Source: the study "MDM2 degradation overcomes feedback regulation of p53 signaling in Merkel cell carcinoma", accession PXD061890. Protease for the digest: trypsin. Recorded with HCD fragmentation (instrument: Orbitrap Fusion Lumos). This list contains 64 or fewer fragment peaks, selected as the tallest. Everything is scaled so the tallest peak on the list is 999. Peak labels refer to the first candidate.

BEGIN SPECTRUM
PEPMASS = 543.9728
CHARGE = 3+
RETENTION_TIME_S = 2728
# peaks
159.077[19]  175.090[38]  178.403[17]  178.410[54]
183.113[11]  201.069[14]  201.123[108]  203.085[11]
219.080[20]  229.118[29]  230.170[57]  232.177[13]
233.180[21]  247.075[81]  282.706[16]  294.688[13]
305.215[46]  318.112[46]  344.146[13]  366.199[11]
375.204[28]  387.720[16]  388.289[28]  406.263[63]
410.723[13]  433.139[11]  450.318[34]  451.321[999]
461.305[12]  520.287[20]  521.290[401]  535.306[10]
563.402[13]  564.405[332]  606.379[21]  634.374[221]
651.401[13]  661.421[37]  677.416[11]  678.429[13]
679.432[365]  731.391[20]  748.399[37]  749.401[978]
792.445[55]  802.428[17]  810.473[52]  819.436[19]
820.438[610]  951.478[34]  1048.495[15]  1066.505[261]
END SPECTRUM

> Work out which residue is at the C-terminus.
That is lysine (K).

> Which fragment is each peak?
y1 +K[TMTpro] (451.321), y2 +I (564.405), y2++ (282.706), y3 +D (679.432), y4 +M (810.473), b1 +[TMTpro]-T (406.263), b2 +D (521.290), b3 +L (634.374), b4 +D (749.401), b5 +A (820.438), b6 +M (951.478), b7 +D (1066.505), y3-H2O (661.421), b4-H2O (731.391), b5-H2O (802.428), b7-H2O (1048.495), a3 (606.379), a5 (792.445), internal-AM-CO (175.090), internal-DL-CO (201.123), internal-AM (203.085), internal-MD-CO (219.080), internal-DL (229.118), internal-MD (247.075), internal-DAM (318.112), internal-DLD (344.146), internal-DAMD (433.139), cleaved tag (305.215)

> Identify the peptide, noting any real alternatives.
[TMTpro]-TDLDAMDIK[TMTpro]
Chance of being right: 0.99

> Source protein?
Chromosome alignment-maintaining phosphoprotein 1 (CHAMP1, Q96JM3), residues 639 to 647.